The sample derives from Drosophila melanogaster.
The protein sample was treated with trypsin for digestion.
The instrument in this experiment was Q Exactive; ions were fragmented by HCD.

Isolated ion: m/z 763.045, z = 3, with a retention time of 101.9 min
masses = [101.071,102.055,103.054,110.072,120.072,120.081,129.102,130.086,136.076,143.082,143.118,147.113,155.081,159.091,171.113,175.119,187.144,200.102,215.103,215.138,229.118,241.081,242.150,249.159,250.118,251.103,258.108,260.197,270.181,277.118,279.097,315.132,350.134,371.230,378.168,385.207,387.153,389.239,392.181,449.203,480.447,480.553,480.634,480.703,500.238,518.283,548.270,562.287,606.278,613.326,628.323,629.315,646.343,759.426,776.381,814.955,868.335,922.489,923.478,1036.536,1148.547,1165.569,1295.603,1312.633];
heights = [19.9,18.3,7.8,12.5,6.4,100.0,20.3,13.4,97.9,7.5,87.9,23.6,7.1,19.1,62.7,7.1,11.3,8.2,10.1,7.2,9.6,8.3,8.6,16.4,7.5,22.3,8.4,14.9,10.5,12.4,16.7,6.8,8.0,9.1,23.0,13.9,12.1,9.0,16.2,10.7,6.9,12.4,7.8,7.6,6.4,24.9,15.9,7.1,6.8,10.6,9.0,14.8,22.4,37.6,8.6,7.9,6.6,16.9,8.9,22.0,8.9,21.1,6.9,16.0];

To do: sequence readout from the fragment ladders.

At charge 3+, a precursor m/z of 763.045 gives a neutral mass of 2286.113 Da.

We read the y series from the C-terminus, starting from water plus a proton (19.018):
y1 147.113: +128.095 = K
y2 260.197: +113.084 = L/I
y3 389.239: +129.042 = E
y4 518.283: +129.044 = E
y5 646.343: +128.060 = Q
y6 759.426: +113.083 = L/I
y7 922.489: +163.063 = Y
y8 1036.536: +114.047 = N
y9 1165.569: +129.033 = E
y10 1312.633: +147.064 = F
What is left from the last y ion to MH+: 974.49 = an unresolved gap

b ladder (N-terminus first), start = proton (1.007):
b2 171.113: +170.106 = a gap that may be A + V, or G + L/I (this step gives no order)
b3 270.181: +99.068 = V
b4 385.207: +115.026 = D
b5 548.270: +163.063 = Y
b7 776.381: +228.111 = a gap that may be D + L/I, or E + V, or M + P (this step gives no order)

Joining the ladders at b 776.381 and y 1312.633: 199.11 = a gap that may be A + K, or A + Q (this step gives no order)

The steps fix {170.106}VDY{228.111}{199.11}FENYLQEELK, where a mass stands for residues that they leave open. L stands for leucine or isoleucine, which have the same mass.

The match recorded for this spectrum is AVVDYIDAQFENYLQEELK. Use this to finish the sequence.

170.106 Da is AV, whose residues add up to 170.106.
228.111 Da is ID, whose residues add up to 228.111.
199.11 Da is AQ, whose residues add up to 199.096.
Whole peptide: calculated 2286.106 Da, measured 2286.113.

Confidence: almost certain
Ions assigned: 120.081 = imm F, 136.076 = imm Y, 143.118 = a2, 171.113 = b2, 759.426 = y6, 518.283 = y4, 147.113 = y1, 378.168 = int. VDY, 646.343 = y5, 251.103 = int. DY-CO, 1036.536 = y8, 1165.569 = y9, 129.102 = y1-H2O, 101.071 = imm Q, 102.055 = imm E, 922.489 = y7, 279.097 = int. DY, 392.181 = int. DYI, 1312.633 = y10, 548.270 = b5, 260.197 = y2, 629.315 = y5-NH3, 385.207 = b4, 130.086 = y1-NH3, 277.118 = int. FE, 387.153 = int. QEE, 270.181 = b3, 215.103 = int. VD, 229.118 = int. ID, 371.230 = y3-H2O, 628.323 = y5-H2O, 389.239 = y3, 1148.547 = y9-NH3, 776.381 = b7, 242.150 = int. LQ, 258.108 = int. QE, 200.102 = int. AQ, 1295.603 = y10-NH3, 315.132 = int. DAQ, 500.238 = int. LQEE